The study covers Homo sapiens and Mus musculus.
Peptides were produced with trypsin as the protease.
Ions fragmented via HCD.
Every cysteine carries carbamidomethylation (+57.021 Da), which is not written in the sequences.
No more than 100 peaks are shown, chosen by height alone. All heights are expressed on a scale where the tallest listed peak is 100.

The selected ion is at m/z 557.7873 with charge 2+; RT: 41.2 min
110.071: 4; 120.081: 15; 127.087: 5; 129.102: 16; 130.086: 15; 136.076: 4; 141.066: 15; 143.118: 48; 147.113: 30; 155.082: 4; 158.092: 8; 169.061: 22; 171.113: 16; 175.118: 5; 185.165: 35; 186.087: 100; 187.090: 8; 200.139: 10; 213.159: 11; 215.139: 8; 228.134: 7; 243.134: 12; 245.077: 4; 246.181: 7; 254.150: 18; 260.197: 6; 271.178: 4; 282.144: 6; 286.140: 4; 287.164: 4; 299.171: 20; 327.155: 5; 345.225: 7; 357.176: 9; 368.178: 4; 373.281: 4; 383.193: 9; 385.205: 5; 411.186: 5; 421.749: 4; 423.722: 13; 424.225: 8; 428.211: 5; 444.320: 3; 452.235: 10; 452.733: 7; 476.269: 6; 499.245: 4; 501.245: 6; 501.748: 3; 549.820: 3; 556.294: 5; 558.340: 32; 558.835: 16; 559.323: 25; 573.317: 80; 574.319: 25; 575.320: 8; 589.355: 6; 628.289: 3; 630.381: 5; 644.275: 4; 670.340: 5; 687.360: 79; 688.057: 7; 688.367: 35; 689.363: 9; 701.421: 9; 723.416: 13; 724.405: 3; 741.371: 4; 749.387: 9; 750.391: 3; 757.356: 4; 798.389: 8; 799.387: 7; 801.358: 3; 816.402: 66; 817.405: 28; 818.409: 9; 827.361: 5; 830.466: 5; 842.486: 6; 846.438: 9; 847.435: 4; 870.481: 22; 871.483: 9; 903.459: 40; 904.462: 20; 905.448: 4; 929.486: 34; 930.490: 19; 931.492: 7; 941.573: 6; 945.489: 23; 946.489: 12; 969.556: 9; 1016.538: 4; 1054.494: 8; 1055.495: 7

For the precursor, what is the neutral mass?
The calculation (m/z − 1.00728) × 2 returns 1113.560 Da.

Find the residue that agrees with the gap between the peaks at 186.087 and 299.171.
A residue mass of 113.084, that of leucine or isoleucine (L/I), matches the observed gap of 113.084.

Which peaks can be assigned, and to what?
345.225 y3 | 476.269 y4 | 573.317 y5 | 287.164 y5(2+) | 687.360 y6 | 816.402 y7 | 929.486 y8 | 186.087 b2 | 299.171 b3 | 428.211 b4 | 670.340 y6-17 | 798.389 y7-18 | 169.061 b2-17 | 282.144 b3-17 | 411.186 b4-17 | 158.092 a2 | 271.178 a3 | 200.139 int(NL-28) | 215.139 int(LE-28) | 228.134 int(NL) | 243.134 int(LE) | 357.176 int(NLE) | 385.205 int(PMR) | 499.245 int(NPMR) | 187.090 b2 13C | 574.319 y5 13C | 575.320 y5 13C2 | 688.367 y6 13C | 799.387 y7-18 13C | 817.405 y7 13C | 818.409 y7 13C2 | 930.490 y8 13C | 931.492 y8 13C2

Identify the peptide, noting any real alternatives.
ANLENPMRLG, 0.99
Likely co-fragmented peptide: AVDEAADALLK [z=2] - 147.113 y1 | 171.113 b2 | 260.197 y2 | 286.140 b3 | 373.281 y3 | 444.320 y4 | 630.381 y6 | 701.421 y7 | 830.466 y8 | 945.489 y9